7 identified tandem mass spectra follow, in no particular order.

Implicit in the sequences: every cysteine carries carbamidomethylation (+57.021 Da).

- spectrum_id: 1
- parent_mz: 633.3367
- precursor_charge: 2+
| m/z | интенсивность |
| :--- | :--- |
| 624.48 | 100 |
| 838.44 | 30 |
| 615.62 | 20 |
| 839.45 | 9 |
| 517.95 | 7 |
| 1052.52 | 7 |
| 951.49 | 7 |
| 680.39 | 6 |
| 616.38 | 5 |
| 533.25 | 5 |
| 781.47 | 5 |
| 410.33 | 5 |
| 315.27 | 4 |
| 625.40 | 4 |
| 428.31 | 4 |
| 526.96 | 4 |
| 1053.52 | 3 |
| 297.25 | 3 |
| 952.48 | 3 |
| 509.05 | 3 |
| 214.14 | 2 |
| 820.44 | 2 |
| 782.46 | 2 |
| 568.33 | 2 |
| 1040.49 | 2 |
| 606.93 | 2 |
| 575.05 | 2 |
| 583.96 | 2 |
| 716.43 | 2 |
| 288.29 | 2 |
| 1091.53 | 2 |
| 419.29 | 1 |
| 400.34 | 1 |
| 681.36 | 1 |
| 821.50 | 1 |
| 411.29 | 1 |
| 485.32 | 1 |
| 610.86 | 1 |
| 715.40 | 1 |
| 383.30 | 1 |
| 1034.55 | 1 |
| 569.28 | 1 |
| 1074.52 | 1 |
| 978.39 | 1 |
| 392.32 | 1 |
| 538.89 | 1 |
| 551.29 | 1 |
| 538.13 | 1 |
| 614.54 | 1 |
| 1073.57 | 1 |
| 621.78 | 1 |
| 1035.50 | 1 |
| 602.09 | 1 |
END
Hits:
#1 VNTLGTFNMIR 99%
Molecular formula: C55H92N16O16S; Share of listed intensity explained: 75%; Neutral mass: 1264.659 Da; Order taken from the database: V1-N2, N8-R11
Assignments: 214.14: b(2) | 297.25: b(3)-18 | 315.27: b(3) | 410.33: b(4)-18 | 428.31: b(4) | 517.95: y(9)-18^2+ | 526.96: y(9)^2+ | 533.25: y(4) | 624.48: p-18^2+ | 680.39: y(5) | 681.36: y(5) iso1 | 781.47: y(6) | 782.46: y(6) iso1 | 820.44: y(7)-18 | 838.44: y(7) | 839.45: y(7) iso1 | 951.49: y(8) | 952.48: y(8) iso1 | 1052.52: y(9) | 1053.52: y(9) iso1

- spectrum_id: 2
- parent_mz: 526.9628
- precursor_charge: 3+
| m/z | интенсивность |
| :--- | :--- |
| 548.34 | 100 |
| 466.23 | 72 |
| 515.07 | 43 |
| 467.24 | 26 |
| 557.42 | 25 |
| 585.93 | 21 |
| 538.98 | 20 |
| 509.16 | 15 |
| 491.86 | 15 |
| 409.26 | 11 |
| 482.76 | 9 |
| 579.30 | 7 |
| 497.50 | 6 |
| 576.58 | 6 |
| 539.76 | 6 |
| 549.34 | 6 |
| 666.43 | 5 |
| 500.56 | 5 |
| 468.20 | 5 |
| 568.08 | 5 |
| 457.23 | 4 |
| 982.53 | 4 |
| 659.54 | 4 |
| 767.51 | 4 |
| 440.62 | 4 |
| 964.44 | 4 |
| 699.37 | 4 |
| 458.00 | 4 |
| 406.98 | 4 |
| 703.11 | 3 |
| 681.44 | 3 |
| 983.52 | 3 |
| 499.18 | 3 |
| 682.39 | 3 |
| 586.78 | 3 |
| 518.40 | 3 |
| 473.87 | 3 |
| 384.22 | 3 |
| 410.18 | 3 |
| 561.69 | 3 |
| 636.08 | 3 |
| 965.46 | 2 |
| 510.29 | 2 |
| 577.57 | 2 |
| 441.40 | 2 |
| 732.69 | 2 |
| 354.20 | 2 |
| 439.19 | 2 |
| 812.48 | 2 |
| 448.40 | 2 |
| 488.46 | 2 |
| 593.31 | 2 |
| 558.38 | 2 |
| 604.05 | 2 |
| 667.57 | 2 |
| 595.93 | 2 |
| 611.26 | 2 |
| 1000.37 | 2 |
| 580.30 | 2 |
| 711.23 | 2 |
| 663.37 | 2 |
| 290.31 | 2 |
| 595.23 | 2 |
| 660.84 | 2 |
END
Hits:
#1 EELLTILTSLGFSR 99%
Molecular formula: C71H119N17O23; Share of listed intensity explained: 40%; Neutral mass: 1577.867 Da; Order taken from the database: E1-T5, F12-R14
Assignments: 354.20: b(3)-18 | 384.22: y(7)^2+ | 409.26: y(3) | 410.18: y(3) iso1 | 466.23: y(4) | 491.86: b(9)-18^2+ | 497.50: y(9)^2+ | 538.98: y(10)-18^2+ | 557.42: b(10)^2+ | 579.30: y(5) | 580.30: y(5) iso1 | 585.93: b(11)^2+ | 666.43: y(6) | 667.57: y(6) iso1 | 681.44: b(6)-18 | 699.37: b(6) | 767.51: y(7) | 812.48: b(7)

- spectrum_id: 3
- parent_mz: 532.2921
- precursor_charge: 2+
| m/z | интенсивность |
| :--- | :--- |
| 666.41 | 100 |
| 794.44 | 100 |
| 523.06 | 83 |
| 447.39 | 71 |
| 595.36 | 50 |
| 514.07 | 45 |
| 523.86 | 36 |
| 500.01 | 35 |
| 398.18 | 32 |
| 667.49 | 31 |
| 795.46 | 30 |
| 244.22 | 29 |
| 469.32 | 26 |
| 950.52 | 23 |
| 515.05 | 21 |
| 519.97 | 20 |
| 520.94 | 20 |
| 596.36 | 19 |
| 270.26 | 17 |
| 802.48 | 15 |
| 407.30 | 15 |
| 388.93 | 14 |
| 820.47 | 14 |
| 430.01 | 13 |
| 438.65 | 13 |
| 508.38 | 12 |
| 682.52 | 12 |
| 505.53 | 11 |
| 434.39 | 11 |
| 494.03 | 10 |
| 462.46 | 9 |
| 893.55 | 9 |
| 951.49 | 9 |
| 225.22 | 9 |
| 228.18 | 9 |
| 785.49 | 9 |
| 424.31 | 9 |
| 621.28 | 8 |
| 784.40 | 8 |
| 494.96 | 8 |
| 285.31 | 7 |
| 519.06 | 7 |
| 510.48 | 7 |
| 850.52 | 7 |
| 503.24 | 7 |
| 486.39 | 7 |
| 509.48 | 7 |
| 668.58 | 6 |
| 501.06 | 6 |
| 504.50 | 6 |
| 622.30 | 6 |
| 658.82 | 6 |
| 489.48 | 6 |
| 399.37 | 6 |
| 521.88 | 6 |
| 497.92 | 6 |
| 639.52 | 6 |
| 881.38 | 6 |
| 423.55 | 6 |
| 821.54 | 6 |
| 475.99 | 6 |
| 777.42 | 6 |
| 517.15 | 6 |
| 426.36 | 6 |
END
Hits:
#1 LGVQASTYPK 99%
Molecular formula: C48H78N12O15; Share of listed intensity explained: 63%; Neutral mass: 1062.570 Da; Order taken from the database: P9-K10
Assignments: 244.22: y(2) | 270.26: b(3) | 388.93: y(7)-18^2+ | 398.18: b(4) | 399.37: b(4) iso1 | 407.30: y(3) | 447.39: y(8)^2+ | 469.32: b(5) | 475.99: y(9)^2+ | 508.38: y(4) | 523.06: p-18^2+ | 595.36: y(5) | 596.36: y(5) iso1 | 639.52: b(7)-18 | 666.41: y(6) | 667.49: y(6) iso1 | 777.42: y(7)-17 | 794.44: y(7) | 795.46: y(7) iso1 | 802.48: b(8)-18 | 820.47: b(8) | 821.54: b(8) iso1 | 893.55: y(8) | 950.52: y(9) | 951.49: y(9) iso1

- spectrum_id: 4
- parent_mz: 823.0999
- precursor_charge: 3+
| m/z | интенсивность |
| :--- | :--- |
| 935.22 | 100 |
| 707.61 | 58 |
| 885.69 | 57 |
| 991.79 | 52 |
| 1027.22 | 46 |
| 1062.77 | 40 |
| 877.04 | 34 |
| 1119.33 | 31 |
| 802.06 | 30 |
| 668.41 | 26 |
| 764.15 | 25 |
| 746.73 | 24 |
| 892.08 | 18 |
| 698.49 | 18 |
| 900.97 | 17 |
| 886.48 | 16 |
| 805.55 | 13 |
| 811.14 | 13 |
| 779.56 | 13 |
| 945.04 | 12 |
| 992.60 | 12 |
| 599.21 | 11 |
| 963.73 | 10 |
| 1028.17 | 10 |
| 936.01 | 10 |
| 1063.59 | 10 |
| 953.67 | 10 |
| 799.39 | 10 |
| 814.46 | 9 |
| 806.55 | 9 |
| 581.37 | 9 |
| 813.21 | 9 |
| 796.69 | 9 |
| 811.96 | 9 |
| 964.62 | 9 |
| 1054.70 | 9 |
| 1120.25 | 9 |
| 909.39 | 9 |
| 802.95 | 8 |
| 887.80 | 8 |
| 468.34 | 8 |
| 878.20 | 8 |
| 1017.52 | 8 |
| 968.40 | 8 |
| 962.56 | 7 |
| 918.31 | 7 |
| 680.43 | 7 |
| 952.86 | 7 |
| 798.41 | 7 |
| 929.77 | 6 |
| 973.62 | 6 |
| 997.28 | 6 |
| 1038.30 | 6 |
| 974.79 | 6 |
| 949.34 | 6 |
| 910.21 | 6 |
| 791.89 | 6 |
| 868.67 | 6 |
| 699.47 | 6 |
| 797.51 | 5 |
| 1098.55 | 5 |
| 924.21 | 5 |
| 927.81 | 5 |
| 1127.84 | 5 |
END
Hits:
#1 TELAALVQDLPAQFHQISEAASK 90%
Molecular formula: C109H175N29O36; Share of listed intensity explained: 51%; Neutral mass: 2466.278 Da; Order taken from the database: T1-E2, Q8-D9, P11-K23
Assignments: 468.34: b(5)-18 | 581.37: b(6)-18 | 599.21: b(6) | 680.43: b(7)-18 | 698.49: b(7) | 699.47: b(7) iso1 | 707.61: y(13)^2+ | 746.73: y(21)^3+ | 764.15: y(14)^2+ | 885.69: y(16)^2+ | 935.22: y(17)^2+ | 991.79: y(18)^2+ | 1027.22: y(19)^2+ | 1054.70: b(10) | 1062.77: y(20)^2+ | 1119.33: y(21)^2+

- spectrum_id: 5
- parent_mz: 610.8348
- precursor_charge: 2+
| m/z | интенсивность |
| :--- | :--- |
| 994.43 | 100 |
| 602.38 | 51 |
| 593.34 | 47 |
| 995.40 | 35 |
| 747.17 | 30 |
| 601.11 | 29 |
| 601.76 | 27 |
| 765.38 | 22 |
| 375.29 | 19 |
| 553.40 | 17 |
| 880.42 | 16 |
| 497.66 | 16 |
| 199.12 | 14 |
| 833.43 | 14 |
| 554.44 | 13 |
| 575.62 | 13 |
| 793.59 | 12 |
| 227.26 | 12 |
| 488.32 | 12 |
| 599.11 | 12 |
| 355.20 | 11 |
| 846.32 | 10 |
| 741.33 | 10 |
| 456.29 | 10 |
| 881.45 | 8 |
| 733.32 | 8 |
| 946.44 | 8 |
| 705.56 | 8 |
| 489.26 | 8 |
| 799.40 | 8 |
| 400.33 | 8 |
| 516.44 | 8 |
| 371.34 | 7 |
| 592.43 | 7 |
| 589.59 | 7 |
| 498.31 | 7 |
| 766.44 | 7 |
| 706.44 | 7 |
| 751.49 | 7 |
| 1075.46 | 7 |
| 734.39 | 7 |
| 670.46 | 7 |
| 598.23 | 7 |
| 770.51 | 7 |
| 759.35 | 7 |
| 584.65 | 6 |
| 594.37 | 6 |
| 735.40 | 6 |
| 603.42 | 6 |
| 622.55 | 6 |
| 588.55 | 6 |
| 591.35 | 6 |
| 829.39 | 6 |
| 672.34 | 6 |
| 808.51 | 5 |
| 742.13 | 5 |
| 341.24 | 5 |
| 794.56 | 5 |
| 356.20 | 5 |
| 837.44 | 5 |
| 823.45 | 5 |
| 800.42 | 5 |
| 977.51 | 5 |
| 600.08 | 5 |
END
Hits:
#1 LINDYNLSLR 99%
Molecular formula: C54H89N15O17; Share of listed intensity explained: 49%; Neutral mass: 1219.655 Da; Order taken from the database: S8-R10
Assignments: 199.12: a(2) | 227.26: b(2) | 341.24: b(3) | 375.29: y(3) | 456.29: b(4) | 488.32: y(4) | 497.66: y(8)^2+ | 591.35: a(5) | 601.76: p-18^2+ | 602.38: y(5) | 603.42: y(5) iso1 | 733.32: b(6) | 765.38: y(6) | 766.44: y(6) iso1 | 829.39: b(7)-17 | 846.32: b(7) | 880.42: y(7) | 881.45: y(7) iso1 | 977.51: y(8)-17 | 994.43: y(8) | 995.40: y(8) iso1

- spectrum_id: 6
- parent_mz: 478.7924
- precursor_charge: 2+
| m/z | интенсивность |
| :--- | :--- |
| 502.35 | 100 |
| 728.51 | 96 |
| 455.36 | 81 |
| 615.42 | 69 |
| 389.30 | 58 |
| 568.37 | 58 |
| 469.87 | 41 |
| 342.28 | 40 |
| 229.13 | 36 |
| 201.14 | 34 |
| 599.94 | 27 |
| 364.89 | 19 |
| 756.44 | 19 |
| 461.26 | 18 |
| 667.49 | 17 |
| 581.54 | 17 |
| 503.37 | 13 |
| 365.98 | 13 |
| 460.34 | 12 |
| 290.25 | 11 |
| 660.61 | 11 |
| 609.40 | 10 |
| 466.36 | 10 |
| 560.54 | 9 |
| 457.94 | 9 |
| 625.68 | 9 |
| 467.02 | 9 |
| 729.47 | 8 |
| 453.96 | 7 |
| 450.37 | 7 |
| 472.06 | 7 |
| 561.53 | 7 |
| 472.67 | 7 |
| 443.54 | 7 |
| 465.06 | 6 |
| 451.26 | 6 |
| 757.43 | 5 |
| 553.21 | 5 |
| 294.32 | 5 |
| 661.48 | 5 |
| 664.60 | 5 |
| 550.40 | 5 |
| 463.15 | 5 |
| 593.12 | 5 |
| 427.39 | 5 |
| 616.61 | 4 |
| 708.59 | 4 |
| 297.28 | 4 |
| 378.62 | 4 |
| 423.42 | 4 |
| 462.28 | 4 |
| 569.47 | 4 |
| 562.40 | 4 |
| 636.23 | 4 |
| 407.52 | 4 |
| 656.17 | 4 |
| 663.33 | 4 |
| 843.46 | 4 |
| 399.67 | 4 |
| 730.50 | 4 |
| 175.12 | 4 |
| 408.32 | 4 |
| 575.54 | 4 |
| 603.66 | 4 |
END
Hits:
#1 DILLIVDR 99%
Molecular formula: C43H77N11O13; Share of listed intensity explained: 68%; Protein match: Uncharacterized protein (A0A8W8JEM4); Protein positions: 20-27; Species: Magallana gigas; Neutral mass: 955.570 Da; Order taken from the database: D1-I2
Assignments: 175.12: y(1) | 201.14: a(2) | 229.13: b(2) | 290.25: y(2) | 342.28: b(3) | 364.89: y(6)^2+ | 389.30: y(3) | 455.36: b(4) | 469.87: p-18^2+ | 502.35: y(4) | 503.37: y(4) iso1 | 550.40: b(5)-18 | 568.37: b(5) | 569.47: b(5) iso1 | 615.42: y(5) | 616.61: y(5) iso1 | 667.49: b(6) | 728.51: y(6) | 729.47: y(6) iso1

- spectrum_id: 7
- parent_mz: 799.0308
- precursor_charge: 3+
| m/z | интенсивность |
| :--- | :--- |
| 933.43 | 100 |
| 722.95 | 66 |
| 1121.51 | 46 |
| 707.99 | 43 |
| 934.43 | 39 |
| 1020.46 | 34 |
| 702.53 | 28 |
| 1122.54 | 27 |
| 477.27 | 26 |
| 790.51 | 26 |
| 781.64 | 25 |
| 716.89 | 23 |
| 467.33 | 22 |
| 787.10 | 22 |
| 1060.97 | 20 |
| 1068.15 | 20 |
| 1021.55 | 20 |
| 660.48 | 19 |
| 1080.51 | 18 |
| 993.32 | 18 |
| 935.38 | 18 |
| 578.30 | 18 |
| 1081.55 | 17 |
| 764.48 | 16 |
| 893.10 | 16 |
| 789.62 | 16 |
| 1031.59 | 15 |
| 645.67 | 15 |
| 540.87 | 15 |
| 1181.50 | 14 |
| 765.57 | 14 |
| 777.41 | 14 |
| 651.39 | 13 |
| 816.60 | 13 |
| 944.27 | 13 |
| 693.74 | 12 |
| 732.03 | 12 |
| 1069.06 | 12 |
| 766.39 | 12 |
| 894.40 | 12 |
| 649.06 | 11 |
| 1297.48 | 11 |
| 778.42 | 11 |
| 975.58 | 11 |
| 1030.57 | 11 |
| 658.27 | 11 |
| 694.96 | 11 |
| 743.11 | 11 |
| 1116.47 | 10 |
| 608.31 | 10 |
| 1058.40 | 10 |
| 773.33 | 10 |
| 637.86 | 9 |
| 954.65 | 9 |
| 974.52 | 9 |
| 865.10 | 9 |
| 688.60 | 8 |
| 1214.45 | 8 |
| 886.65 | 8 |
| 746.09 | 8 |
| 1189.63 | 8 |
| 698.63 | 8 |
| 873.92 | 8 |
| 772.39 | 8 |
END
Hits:
#1 EMFTDADTFGVTFPADMAITSK 90%
Molecular formula: C106H159N23O36S2; Share of listed intensity explained: 29%; Neutral mass: 2394.071 Da; Order taken from the database: E1-M2, F3-T4, A6-T8, G10-V11, P14-A18, I19-K22
Assignments: 658.27: b(12)^2+ | 722.95: b(13)-18^2+ | 732.03: b(13)^2+ | 743.11: y(14)^2+ | 886.65: y(17)^2+ | 933.43: y(9) | 934.43: y(9) iso1 | 944.27: y(18)^2+ | 974.52: b(18)^2+ | 1058.40: b(9) | 1068.15: y(20)^2+ | 1080.51: y(10) | 1181.50: y(11) | 1214.45: b(11)

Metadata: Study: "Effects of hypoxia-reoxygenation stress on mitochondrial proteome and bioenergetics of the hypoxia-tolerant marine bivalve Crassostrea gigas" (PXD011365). The sample originates from Magallana gigas. The sample was digested using trypsin. Expect fragment mass errors of up to 0.5 m/z.